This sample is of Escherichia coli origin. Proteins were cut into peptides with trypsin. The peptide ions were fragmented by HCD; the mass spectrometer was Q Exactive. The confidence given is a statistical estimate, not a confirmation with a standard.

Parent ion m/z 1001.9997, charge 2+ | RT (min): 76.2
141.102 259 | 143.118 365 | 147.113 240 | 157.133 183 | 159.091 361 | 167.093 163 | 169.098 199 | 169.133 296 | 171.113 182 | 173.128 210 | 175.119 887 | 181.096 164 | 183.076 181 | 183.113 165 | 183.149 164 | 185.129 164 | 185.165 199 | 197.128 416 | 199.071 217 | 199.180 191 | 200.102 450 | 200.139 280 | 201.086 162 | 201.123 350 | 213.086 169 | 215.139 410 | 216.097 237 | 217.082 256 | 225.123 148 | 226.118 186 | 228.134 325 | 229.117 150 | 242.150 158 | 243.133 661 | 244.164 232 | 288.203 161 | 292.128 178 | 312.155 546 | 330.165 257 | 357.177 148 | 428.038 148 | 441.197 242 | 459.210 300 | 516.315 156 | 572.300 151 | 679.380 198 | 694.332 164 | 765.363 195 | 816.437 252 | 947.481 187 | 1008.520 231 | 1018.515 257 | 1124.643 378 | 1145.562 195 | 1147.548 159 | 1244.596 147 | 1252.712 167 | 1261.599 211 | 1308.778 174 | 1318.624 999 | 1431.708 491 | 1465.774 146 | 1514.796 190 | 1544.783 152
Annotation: 175.12 = y(1), 516.32 = y(4), 679.38 = y(5), 816.44 = y(6), 947.48 = y(7), 1018.52 = y(8), 1147.55 = y(9), 1261.60 = y(10), 1318.62 = y(11), 1431.71 = y(12), 1544.78 = y(13), 217.08 = b(2), 330.17 = b(3), 459.21 = b(4), 572.30 = b(5), 199.07 = b(2)-H2O, 312.16 = b(3)-H2O, 441.20 = b(4)-H2O
Candidates, best first:
1. ESIELLGNEAMHYLIDR, 0.99
Calculated mass: 2001.9830 Da | Precursor error: +0.9 ppm | Cleavages seen: 13 of 16 | Precursor neutral mass: 2001.985 Da | Order taken from the database: E1-S2, L14-D16